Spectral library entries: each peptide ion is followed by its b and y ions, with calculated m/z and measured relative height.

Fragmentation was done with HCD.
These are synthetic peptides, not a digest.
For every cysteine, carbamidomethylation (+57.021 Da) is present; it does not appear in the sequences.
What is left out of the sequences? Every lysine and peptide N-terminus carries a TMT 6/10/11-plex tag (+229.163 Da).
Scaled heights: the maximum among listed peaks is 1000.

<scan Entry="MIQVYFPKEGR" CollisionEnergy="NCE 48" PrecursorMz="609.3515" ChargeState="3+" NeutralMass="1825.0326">
<MZ>175.12 232.14 361.21 408.25 474.29 481.78 563.32 602.35 612.85 701.42 718.44 733.42 815.49 864.49 962.56 1108.61 1125.63 1224.69</MZ>
<intensity>250 500 860 50 670 30 30 1000 10 300 20 10 150 80 40 30 80 40</intensity>
<annotation>"y1" "y2" "b1" "y5^2" "b2" "y6^2" "y7^2" "b3" "y8^2" "b4" "y4" "y10^2" "y5" "b5" "y6" "b7" "y7" "y8"</annotation>
</scan>

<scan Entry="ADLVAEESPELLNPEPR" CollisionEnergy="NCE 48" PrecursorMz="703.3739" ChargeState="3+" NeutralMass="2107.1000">
<MZ>175.12 272.17 301.21 416.23 498.27 529.32 612.31 628.39 699.42 725.39 828.47 838.48 957.51 967.52 1044.54 1064.57</MZ>
<intensity>620 800 110 1000 230 840 110 700 380 140 220 100 60 50 30 90</intensity>
<annotation>"y1" "y2" "b1" "b2" "y4" "b3" "y5" "b4" "b5" "y6" "b6" "y7" "b7" "y8" "b8" "y9"</annotation>
</scan>

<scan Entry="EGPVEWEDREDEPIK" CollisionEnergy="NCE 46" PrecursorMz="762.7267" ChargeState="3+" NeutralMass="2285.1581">
<MZ>293.71 359.21 376.28 416.23 480.27 489.36 513.29 558.32 586.41 612.36 615.83 664.33 715.46 741.40 773.39 786.36 830.48 927.48 959.52 1056.52 1171.55</MZ>
<intensity>20 730 1000 610 70 230 190 50 460 390 10 20 90 520 10 60 30 70 80 40 50</intensity>
<annotation>"y3^2" "b1" "y1" "b2" "y6^2" "y2" "b3" "y7^2" "y3" "b4" "y8^2" "b9^2" "y4" "b5" "y10^2" "b11^2" "y5" "b6" "y6" "b7" "b8"</annotation>
</scan>

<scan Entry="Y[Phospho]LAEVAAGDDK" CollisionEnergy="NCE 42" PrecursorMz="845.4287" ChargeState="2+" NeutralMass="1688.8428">
<MZ>376.28 473.20 491.30 586.28 606.33 657.32 663.35 734.39 786.36 805.43 885.43 904.49 956.47 1027.51 1033.54 1084.53 1104.57 1199.55 1217.66 1314.58</MZ>
<intensity>1000 960 530 420 70 430 250 210 770 350 290 120 170 50 50 10 70 40 50 30</intensity>
<annotation>"y1" "b1" "y2" "b2" "y3" "b3" "y4" "y5" "b4" "y6" "b5" "y7" "b6" "b7" "y8" "b8" "y9" "b9" "y10" "b10"</annotation>
</scan>